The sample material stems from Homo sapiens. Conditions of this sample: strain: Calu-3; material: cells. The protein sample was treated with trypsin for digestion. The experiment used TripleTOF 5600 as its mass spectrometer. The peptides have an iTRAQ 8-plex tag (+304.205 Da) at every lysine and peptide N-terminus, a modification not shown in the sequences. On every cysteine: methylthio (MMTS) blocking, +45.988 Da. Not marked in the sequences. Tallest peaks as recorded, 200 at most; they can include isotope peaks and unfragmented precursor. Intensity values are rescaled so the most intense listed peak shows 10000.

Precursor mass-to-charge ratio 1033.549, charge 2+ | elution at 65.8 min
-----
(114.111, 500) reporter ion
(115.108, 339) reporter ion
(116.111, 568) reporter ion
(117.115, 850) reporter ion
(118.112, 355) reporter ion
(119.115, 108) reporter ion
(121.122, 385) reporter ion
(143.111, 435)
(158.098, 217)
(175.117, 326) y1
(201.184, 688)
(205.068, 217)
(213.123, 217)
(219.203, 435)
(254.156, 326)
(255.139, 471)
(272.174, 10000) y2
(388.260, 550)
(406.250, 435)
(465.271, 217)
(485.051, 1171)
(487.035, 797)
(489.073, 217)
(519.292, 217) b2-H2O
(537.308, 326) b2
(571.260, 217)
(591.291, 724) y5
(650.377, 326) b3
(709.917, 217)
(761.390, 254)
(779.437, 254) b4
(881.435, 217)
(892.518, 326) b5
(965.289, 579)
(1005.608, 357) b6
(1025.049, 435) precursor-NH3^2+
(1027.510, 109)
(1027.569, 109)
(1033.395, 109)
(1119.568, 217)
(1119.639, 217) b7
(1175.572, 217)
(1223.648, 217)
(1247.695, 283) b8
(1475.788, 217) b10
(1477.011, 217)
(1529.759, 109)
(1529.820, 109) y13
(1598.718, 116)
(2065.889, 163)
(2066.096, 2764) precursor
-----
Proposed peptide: TMLELINQLDGFDPR [99%]
Mods: only the fixed ones
Elemental formula: C84[13C]7H148N23[15N]O28S
Calculated mass: 2065.0821 Da
Explained intensity: 68%
From protein: 26S proteasome regulatory subunit 7 (PSMC2, P35998)
Position in protein: 298-312
Protein's organism: Homo sapiens
Neutral mass: 2065.083 Da